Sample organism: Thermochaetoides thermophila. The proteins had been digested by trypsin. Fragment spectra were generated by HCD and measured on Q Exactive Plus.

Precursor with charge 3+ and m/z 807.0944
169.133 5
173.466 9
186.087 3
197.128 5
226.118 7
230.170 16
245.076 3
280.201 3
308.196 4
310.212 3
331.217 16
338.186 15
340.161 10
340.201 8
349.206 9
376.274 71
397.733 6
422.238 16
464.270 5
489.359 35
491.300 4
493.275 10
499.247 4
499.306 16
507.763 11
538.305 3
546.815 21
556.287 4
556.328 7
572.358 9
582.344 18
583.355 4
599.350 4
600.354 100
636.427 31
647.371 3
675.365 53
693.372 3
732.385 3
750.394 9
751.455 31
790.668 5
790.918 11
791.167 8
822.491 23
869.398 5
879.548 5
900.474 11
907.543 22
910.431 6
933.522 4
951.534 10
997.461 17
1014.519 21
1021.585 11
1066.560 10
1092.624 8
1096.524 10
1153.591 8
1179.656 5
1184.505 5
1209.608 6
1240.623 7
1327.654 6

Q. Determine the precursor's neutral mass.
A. A neutral mass of 2418.261 Da follows from (m/z − 1.00728) × 3.

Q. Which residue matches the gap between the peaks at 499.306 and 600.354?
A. A gap of 101.048 fits threonine (T), residue mass 101.048.

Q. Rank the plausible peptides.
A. [+229.1629]-TPATPPINASSSDEADFIK[+229.1629] [very strong, 99%]

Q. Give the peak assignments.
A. 186.09 int(NA) | 230.17 whole tag | 245.08 int(DE) | 308.20 int(PPI) | 331.22 b1 | 376.27 y1 | 422.24 int(PPIN) | 489.36 y2 | 493.28 int(PPINA) | 499.31 b3 | 572.36 a4 | 582.34 b4-H2O | 600.35 b4 | 636.43 y3 | 751.46 y4 | 822.49 y5 | 879.55 a7 | 907.54 b7 | 933.52 y6-H2O | 951.53 y6 | 1021.59 b8 | 1066.56 y7 | 1092.62 b9 | 1153.59 y8 | 1179.66 b10 | 1240.62 y9 | 1327.65 y10

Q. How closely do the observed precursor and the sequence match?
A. Using the theoretical m/z of 807.0967, one obtains an error of -2.9 ppm.

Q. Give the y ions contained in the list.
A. y1, y2, y3, y4, y5, y6, y7, y8, y9 and y10.